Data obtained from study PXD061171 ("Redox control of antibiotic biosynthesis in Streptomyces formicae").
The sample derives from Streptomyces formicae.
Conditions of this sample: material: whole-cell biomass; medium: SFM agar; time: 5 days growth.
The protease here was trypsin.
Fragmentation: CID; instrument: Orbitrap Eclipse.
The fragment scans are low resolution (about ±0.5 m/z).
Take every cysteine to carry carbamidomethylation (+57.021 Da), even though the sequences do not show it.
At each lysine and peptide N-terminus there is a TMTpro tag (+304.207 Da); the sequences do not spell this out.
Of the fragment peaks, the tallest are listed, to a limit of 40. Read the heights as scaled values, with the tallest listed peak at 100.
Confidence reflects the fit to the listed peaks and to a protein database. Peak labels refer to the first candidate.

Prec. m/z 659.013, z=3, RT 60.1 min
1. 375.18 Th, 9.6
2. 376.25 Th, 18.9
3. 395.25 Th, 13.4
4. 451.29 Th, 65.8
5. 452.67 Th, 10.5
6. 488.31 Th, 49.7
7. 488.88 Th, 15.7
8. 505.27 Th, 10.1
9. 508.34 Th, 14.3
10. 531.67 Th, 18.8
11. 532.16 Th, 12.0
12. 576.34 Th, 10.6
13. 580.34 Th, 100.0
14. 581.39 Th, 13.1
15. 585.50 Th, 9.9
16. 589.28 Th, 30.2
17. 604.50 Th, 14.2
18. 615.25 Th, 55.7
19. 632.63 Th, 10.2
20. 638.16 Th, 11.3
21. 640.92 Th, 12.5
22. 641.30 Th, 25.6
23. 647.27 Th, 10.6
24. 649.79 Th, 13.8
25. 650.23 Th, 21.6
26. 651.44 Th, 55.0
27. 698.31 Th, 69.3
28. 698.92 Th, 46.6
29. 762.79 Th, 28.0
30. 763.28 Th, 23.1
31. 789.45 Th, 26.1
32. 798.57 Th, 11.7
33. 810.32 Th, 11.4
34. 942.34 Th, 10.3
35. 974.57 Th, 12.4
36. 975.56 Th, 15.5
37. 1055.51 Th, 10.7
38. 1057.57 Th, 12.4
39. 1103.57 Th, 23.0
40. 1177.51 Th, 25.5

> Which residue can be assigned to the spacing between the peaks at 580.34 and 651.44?
The peaks are 71.10 apart, matching alanine (A) with residue mass 71.04.

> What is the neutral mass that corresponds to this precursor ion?
That works out to 1974.017 Da: (m/z − 1.00728) × 3.

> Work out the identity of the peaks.
451.29 [y1 +K], 580.34 [y2 +E], 651.44 [y3 +A], 798.57 [y4 +F], 376.25 [b1 +A], 505.27 [b2 +E], 576.34 [b3 +A], 789.45 [b6 +GGV], 452.67 [b7^2 +D], 975.56 [b8 +A], 488.31 [b8^2], 531.67 [b9^2 +S], 1177.51 [b10 +D], 589.28 [b10^2], 698.31 [b12^2 +FA], 762.79 [b13^2 +E], 615.25 [b4-H2O], 581.39 [y2 13C]

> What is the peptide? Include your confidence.
1) AEAGGVDASDFAEK: 99%

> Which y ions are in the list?
y1, y2, y3 and y4.

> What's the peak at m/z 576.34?
m/z 576.34 represents b3, namely the first 3 residues (AEA), charge 1+.

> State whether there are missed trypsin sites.
Zero missed sites.

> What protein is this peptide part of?
Peptide chain release factor 2 (prfB, A0A291Q8M4), residues 117 to 130.